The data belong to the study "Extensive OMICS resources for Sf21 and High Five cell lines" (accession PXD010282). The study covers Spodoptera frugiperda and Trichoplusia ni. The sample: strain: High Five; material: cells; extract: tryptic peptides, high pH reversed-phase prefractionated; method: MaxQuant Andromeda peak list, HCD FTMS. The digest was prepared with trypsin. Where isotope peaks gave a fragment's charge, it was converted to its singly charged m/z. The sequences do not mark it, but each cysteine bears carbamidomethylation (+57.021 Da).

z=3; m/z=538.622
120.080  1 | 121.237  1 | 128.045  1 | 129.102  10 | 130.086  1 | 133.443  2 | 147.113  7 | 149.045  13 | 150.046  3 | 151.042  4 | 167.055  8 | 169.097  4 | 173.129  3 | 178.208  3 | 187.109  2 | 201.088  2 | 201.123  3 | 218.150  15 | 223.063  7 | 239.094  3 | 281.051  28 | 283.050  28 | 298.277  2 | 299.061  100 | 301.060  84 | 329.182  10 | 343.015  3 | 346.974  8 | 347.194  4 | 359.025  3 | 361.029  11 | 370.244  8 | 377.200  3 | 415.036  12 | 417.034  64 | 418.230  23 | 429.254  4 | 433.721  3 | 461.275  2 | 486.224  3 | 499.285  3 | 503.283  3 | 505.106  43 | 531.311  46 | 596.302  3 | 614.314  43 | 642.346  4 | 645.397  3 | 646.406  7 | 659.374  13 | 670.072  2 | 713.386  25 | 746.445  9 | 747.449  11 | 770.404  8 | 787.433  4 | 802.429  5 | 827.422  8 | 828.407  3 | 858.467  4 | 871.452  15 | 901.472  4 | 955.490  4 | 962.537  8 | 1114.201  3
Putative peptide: KQLEDVNQQLAEAK
Confidence: firm, 99%
Runners-up: n/a
Mods: none
Monoisotopic mass: 1612.8420 Da
Matched intensity: 32%
Bonds covered: 11 of 13
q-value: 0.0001
Source protein: Transport and Golgi organization protein 1 isoform X1 (LOC113497733, A0A7E5VY16)
Species: Trichoplusia ni
Stretches of unproven order: K1-L3
Ions assigned:
120.080,b2-H2O++
129.102,y1-H2O
130.086,y1-NH3
147.113,y1
201.123,y2-NH3
218.150,y2
329.182,y3-H2O
347.194,y3
370.244,b3
418.230,y4
499.285,b4
531.311,y5
596.302,b5-H2O
614.314,b5
642.346,y6-NH3
659.374,y6
713.386,b6
770.404,y7-NH3
787.433,y7
827.422,b7
901.472,y8
955.490,b8